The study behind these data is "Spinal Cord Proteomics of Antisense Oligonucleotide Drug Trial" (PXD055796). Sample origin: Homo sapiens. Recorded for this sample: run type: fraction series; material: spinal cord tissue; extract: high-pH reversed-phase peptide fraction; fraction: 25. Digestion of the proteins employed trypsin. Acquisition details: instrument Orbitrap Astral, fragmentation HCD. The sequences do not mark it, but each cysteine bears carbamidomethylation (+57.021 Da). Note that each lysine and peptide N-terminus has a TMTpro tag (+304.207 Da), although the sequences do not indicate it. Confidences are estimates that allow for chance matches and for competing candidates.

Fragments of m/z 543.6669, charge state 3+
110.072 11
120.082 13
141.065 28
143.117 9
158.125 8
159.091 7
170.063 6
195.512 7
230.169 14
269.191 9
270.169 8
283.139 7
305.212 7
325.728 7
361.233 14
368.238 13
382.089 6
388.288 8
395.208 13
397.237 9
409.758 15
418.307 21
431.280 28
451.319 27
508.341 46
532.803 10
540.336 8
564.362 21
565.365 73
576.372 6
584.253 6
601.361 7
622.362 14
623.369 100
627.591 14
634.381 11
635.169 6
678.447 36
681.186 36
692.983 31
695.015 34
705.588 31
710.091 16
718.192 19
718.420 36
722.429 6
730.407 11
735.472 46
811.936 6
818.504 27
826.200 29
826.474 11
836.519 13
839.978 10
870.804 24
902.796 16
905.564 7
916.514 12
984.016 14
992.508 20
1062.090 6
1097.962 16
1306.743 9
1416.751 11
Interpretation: LFIGTAVDGK
Estimated confidence: 0.99
Next best: none found
Mods: only the fixed ones
Molecular formula: C63[13C]14H127N13[15N]4O20
Error: -0.3 ppm
Share of listed intensity explained: 35%
Protein: Plexin-A2 (PLXNA2, O75051)
Position in protein: 182-191
Taxon: Homo sapiens
Order taken from the database: L1-F2
Peak annotations: imm F (120.082), whole tag (305.212), y5++ (397.237), y1+ (451.319), y2+ (508.341), b2+ (565.365), y3+ (623.369), b3+ (678.447), y4+ (722.429), b4+ (735.472), b5-H2O+ (818.504), b5+ (836.519)